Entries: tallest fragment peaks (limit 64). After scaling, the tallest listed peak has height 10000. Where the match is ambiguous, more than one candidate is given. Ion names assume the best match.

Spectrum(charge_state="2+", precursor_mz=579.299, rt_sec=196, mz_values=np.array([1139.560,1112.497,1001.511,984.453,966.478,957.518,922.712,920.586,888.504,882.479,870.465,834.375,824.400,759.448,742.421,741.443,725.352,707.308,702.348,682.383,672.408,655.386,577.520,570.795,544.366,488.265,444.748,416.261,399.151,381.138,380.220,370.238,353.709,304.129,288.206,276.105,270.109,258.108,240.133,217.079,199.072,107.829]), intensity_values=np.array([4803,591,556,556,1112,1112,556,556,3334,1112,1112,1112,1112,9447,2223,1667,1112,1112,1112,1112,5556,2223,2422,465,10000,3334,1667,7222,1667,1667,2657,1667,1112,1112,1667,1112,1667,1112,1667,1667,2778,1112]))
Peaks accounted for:
288.206 → y2
416.261 → y3
544.366 → y4
672.408 → y5
759.448 → y6
380.220 → y6++
888.504 → y7
444.748 → y7++
488.265 → y8++
270.109 → b3
399.151 → b4
655.386 → y5-NH3
741.443 → y6-H2O
742.421 → y6-NH3
870.465 → y7-H2O
957.518 → y8-H2O
381.138 → b4-H2O
570.795 → p-NH3++
Suggested sequence: (pyro)-QASESQKQLR (0.99)
PTMs: cyclisation to pyroglutamate on the N-terminus
Molecular formula: C47H80N16O18
Matched intensity: 65%
Cleavages seen: 7 of 9
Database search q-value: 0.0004
Residues the ladder does not order: Q1-A2, L9-R10

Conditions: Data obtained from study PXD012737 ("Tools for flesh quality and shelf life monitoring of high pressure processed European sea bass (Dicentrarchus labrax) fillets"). Material from Dicentrarchus labrax was analysed. Sample details: run type: pooled QC. Digest: trypsin. The mass spectrometer was TripleTOF 5600.